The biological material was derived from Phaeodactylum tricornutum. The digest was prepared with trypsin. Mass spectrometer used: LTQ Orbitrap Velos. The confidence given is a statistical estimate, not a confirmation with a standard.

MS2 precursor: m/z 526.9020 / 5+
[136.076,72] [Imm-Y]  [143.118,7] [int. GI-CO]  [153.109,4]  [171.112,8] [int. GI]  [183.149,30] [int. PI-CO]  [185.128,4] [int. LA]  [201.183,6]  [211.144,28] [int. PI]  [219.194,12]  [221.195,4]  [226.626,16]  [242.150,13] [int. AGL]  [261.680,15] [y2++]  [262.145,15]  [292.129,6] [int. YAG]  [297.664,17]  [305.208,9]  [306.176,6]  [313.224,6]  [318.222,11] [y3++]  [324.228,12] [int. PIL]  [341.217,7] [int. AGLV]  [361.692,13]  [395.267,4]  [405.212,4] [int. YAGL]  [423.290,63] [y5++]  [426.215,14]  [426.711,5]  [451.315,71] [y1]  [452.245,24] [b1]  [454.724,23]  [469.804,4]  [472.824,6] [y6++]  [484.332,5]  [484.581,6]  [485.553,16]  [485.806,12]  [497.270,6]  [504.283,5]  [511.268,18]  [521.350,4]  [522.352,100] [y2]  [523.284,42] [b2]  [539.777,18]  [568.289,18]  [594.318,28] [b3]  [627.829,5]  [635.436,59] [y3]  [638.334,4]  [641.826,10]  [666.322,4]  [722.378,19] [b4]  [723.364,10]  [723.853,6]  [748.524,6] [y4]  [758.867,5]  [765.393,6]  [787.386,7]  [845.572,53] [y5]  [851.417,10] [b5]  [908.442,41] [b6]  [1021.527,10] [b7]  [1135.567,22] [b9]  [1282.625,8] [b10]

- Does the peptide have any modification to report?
  Affirmative: an iTRAQ 8-plex tag on the N-terminus, oxidation on M1 and an iTRAQ 8-plex tag on K20.

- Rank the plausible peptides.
  #1 [iTRAQ8plex]-M[Oxidation]AAQEGIGGFYAGLVPILAK[iTRAQ8plex] - very high

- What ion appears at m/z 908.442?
  m/z 908.442 is identified as b6, representing the first 6 residues (MAAQEG), charge 1+.

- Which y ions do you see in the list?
  y1, y2, y3, y4, y5 and y6.